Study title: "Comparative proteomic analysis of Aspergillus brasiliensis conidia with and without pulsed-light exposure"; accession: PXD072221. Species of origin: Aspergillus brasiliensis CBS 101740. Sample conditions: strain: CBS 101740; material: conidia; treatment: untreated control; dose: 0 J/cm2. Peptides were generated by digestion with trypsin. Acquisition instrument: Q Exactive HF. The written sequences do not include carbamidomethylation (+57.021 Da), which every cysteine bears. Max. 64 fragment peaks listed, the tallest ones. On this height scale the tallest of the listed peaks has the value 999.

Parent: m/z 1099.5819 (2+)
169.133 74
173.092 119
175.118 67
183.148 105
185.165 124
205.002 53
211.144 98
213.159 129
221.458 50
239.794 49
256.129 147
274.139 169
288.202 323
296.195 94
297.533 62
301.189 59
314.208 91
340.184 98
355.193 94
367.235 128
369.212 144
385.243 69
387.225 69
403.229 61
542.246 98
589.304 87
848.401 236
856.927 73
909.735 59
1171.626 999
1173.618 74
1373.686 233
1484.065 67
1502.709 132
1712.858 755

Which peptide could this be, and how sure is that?
* LVTATPLESDPLICVWDLR - 0.99

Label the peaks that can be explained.
- 173.092: internal TA
- 175.118: y1
- 183.148: internal PL-CO
- 185.165: a2
- 211.144: internal PL
- 213.159: b2
- 256.129: internal TAT-H2O
- 274.139: internal TAT
- 288.202: y2
- 296.195: b3-H2O
- 314.208: b3
- 340.184: internal PLE
- 367.235: b4-H2O
- 385.243: b4
- 403.229: y3
- 542.246: internal PLESD
- 589.304: y4
- 848.401: y6
- 856.927: y14^2+
- 1171.626: y9
- 1373.686: y11
- 1502.709: y12
- 1712.858: y14

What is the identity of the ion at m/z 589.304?
The peak at m/z 589.304 comes from y4, that is, the last 4 residues (WDLR), charge 1+.

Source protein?
Protein transport protein SEC31 (ASPBRDRAFT_39048, A0A1L9UYA8), residues 226 to 244.

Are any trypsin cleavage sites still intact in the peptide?
No, none.